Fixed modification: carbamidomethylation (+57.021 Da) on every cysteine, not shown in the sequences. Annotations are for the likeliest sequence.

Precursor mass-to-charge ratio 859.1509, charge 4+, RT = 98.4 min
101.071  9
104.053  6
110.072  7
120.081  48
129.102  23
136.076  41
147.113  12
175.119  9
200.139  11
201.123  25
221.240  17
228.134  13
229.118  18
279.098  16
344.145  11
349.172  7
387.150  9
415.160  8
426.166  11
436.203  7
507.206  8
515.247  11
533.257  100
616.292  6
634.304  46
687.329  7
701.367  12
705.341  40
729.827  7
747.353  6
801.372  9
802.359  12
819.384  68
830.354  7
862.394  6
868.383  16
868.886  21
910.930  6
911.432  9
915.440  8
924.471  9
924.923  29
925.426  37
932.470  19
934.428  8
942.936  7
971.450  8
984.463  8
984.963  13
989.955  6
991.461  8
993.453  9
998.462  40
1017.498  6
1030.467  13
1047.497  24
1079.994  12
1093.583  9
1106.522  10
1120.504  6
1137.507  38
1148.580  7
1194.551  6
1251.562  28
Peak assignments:
m/z 147.113: y1
m/z 349.172: y3
m/z 436.203: y4
m/z 533.257: y5
m/z 634.304: y6
m/z 705.341: y7
m/z 819.384: y8
m/z 932.470: y9
m/z 1047.497: y10
m/z 200.139: b2
m/z 862.394: b7
m/z 1106.522: b9
m/z 868.383: b14++
m/z 924.923: b15++
m/z 998.462: b16++
m/z 1079.994: b17++
m/z 1137.507: b18++
m/z 1251.562: b20++
m/z 129.102: y1-H2O
m/z 515.247: y5-H2O
m/z 616.292: y6-H2O
m/z 687.329: y7-H2O
m/z 801.372: y8-H2O
m/z 802.359: y8-NH3
m/z 915.440: y9-NH3
m/z 1030.467: y10-NH3
m/z 989.955: b16-NH3++
m/z 201.123: internal-DL-CO
m/z 228.134: internal-LN
m/z 229.118: internal-DL
m/z 279.098: internal-YD
m/z 344.145: internal-DLD
m/z 387.150: internal-PSSD
m/z 426.166: internal-FYD
m/z 507.206: internal-YDLD
m/z 101.071: imm Q
m/z 104.053: imm M
m/z 110.072: imm H
m/z 120.081: imm F
m/z 136.076: imm Y
m/z 868.886: b14++ 13C
m/z 925.426: b15++ 13C
Ranked matches:
  AKEEFQEMLFEHSELFYDLDLNATPSSDK (0.99)
Mods: none | Precursor mass error: +1.1 ppm | Protein match: Rho GTPase-activating protein 5 (ARHGAP5, Q13017) | Position in protein: 486-514 | Organism: Homo sapiens | Residues the ladder does not order: A1-K2, E3-E7, M8-L9, F10-E14, S27-D28

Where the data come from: Species sampled: Homo sapiens. Sample conditions: material: kidney tissue; method: LC-MS/MS, Q Exactive HF. The proteins underwent trypsin digestion. Precursor fragmentation: HCD.